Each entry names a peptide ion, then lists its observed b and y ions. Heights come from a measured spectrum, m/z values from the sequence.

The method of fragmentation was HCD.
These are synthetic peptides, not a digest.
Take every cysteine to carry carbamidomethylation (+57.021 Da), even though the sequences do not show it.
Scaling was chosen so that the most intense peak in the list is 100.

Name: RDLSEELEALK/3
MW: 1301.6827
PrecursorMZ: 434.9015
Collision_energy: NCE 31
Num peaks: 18
147.113 79 y1+
236.629 7 b4++
260.197 52 y2+
272.135 82 b2+
287.184 2 y5++
331.234 26 y3+
385.219 66 b3+
459.743 7 y8++
460.277 88 y4+
472.251 61 b4+
486.735 11 b8++
573.361 52 y5+
601.294 100 b5+
702.403 43 y6+
730.337 58 b6+
831.446 20 y7+
843.421 12 b7+
1043.500 3 b9+

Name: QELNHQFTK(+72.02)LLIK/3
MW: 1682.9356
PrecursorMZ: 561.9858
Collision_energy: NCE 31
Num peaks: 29
147.113 100 y1+
187.144 8 y3++
243.686 1 y4++
258.108 15 b2+
260.197 45 y2+
343.744 3 y5++
373.281 19 y3+
394.268 5 y6++
485.235 7 b4+
486.365 26 y4+
499.738 2 b8++
531.832 2 y8++
599.796 1 b9++
600.361 30 y9++
622.294 16 b5+
657.382 15 y10++
686.481 29 y5+
713.924 15 y11++
750.353 1 b6+
769.422 6 b12++
778.446 16 y12++
787.529 41 y6+
897.421 1 b7+
934.597 39 y7+
998.469 12 b8+
1062.656 15 y8+
1198.585 1 b9+
1199.715 2 y9+
1424.753 1 b11+

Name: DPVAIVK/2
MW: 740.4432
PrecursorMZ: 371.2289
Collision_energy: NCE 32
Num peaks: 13
147.113 65 y1+
213.087 41 b2+
246.181 63 y2+
265.189 3 y5++
312.155 17 b3+
313.715 100 y6++
359.265 27 y3+
383.193 19 b4+
430.302 91 y4+
496.277 9 b5+
529.371 74 y5+
595.345 2 b6+
626.424 6 y6+

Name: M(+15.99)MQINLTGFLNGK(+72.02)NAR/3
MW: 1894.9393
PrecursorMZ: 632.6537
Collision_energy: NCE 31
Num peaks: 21
175.119 52 y1+
246.156 17 y2+
279.083 26 b2+
309.172 4 y5++
360.199 19 y3+
407.142 15 b3+
422.735 4 y7++
520.226 36 b4+
560.315 10 y4+
617.337 100 y5+
634.269 19 b5+
731.379 98 y6+
745.410 6 y13++
747.353 20 b6+
844.464 30 y7+
905.422 14 b8+
991.532 9 y8+
1048.553 20 y9+
1052.490 21 b9+
1149.601 14 y10+
1376.728 6 y12+

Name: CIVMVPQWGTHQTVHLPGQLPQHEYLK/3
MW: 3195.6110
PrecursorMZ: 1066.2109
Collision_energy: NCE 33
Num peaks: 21
147.113 3 y1+
274.122 59 b2+
373.190 100 b3+
423.260 3 y3+
504.231 34 b4+
552.303 5 y4+
603.299 6 b5+
655.349 4 y11++
689.362 10 y5+
914.473 28 y7+
1013.037 4 y17++
1172.559 22 b10+
1185.111 9 y20++
1297.667 56 y22++
1309.690 57 y11+
1347.201 8 y23++
1412.721 10 y24++
1422.774 7 y12+
1462.255 5 y25++
1559.833 11 y13+
1759.949 4 y15+

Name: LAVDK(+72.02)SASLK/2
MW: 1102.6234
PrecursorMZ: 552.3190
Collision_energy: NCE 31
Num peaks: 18
147.113 39 y1+
185.128 100 b2+
260.197 6 y2+
284.197 4 b3+
347.229 14 y3+
353.211 3 y6++
399.224 6 b4+
410.724 4 y7++
418.266 14 y4+
422.724 1 b8++
460.258 30 y8++
495.777 1 y9++
505.298 25 y5+
705.414 26 y6+
820.441 85 y7+
844.441 8 b8+
919.509 73 y8+
990.547 40 y9+

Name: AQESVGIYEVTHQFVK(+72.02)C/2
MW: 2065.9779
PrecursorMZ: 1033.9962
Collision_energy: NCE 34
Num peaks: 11
200.103 100 b2+
329.146 30 b3+
416.178 12 b4+
515.246 8 b5+
572.267 9 b6+
869.927 6 y14++
1076.526 12 b10+
1442.691 7 b13+
1552.746 7 y12+
1589.759 16 b14+
1688.828 15 b15+

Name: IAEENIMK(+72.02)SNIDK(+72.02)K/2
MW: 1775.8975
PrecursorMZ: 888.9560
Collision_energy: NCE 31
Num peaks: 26
147.113 26 y1+
185.128 64 b2+
314.171 29 b3+
347.229 81 y2+
443.214 19 b4+
462.256 46 y3+
488.769 1 y7++
544.768 1 b9++
557.257 33 b5+
575.340 12 y4+
610.831 2 y9++
670.341 21 b6+
689.383 18 y5+
776.415 88 y6+
801.381 2 b7+
815.903 1 b13++
976.531 62 y7+
1107.571 100 y8+
1202.572 3 b10+
1220.656 20 y9+
1315.656 1 b11+
1334.698 22 y10+
1463.741 7 y11+
1592.784 3 y12+
1630.799 1 b13+
1663.821 2 y13+